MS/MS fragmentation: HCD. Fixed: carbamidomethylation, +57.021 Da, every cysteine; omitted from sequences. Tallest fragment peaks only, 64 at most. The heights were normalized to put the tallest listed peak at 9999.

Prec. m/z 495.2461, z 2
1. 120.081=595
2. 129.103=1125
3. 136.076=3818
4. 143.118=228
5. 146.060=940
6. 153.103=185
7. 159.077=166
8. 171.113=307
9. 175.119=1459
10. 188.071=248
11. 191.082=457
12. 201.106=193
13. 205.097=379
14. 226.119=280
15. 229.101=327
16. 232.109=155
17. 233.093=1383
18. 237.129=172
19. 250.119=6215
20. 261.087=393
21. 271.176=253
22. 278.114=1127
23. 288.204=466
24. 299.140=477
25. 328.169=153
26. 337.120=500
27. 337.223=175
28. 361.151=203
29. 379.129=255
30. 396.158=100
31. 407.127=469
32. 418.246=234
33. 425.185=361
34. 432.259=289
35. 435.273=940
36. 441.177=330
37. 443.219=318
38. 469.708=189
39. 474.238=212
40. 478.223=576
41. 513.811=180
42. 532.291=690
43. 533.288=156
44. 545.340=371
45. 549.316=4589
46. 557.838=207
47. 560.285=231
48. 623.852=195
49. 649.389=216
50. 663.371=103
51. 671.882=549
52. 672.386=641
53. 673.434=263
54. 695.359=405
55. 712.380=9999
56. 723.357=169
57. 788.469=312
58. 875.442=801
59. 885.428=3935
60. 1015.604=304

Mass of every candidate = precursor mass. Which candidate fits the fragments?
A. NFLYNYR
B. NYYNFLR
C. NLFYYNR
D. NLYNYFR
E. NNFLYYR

B
The b and y ion matches total 2 for A, 8 for B, 2 for C, 2 for D and 2 for E.

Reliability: high, 99%
Ion assignments:
120.081  imm F
136.076  imm Y
175.119  y1
250.119  a2
261.087  b2-NH3
271.176  y2-NH3
278.114  b2
288.204  y2
418.246  y3-NH3
425.185  int. YNF
435.273  y3
441.177  b3
532.291  y4-NH3
549.316  y4
695.359  y5-NH3
712.380  y5
875.442  y6